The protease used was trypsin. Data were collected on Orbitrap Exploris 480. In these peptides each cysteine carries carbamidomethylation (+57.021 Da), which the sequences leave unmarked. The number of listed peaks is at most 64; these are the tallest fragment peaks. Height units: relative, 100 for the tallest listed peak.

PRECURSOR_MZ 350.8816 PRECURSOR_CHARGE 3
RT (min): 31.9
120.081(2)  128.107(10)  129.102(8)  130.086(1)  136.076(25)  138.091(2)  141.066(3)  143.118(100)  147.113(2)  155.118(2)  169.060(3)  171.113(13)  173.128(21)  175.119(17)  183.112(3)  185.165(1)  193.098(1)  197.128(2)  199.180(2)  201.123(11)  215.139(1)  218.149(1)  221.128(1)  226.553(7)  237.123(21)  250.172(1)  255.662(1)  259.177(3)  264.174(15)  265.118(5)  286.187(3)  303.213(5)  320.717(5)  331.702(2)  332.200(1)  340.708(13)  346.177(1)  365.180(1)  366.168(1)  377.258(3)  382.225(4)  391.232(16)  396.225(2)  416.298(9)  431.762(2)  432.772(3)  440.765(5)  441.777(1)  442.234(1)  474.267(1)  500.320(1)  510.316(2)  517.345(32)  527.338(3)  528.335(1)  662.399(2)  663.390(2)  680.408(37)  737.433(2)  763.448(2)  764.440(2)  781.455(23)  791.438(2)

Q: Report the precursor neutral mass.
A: (m/z − 1.00728) × 3 = 1049.623 Da.

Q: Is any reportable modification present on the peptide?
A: No reportable modification.

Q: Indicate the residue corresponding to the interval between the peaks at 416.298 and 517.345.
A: With a residue mass of 101.048, threonine (T) matches the gap of 101.047.

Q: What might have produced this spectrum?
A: GIVTYTIKR (near certain, 99%)

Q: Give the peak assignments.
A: 136.076: Imm-Y, 143.118: a2, 171.113: b2, 173.128: int VT-CO, 175.119: y1, 183.112: int VT-H2O, 197.128: int TI-H2O, 201.123: int VT, 215.139: int TI, 237.123: int TY-CO, 250.172: y4-H2O^2, 259.177: y4^2, 265.118: int TY, 286.187: y2-NH3, 303.213: y2, 331.702: y5-H2O^2, 340.708: y5^2, 366.168: int TYT, 382.225: y6-H2O^2, 391.232: y6^2, 416.298: y3, 431.762: y7-H2O^2, 440.765: y7^2, 500.320: y4-NH3, 517.345: y4, 662.399: y5-H2O, 680.408: y5, 763.448: y6-H2O, 781.455: y6

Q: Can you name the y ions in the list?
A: y1, y2, y3, y4, y5, y6 and y7.

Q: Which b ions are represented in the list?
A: b2.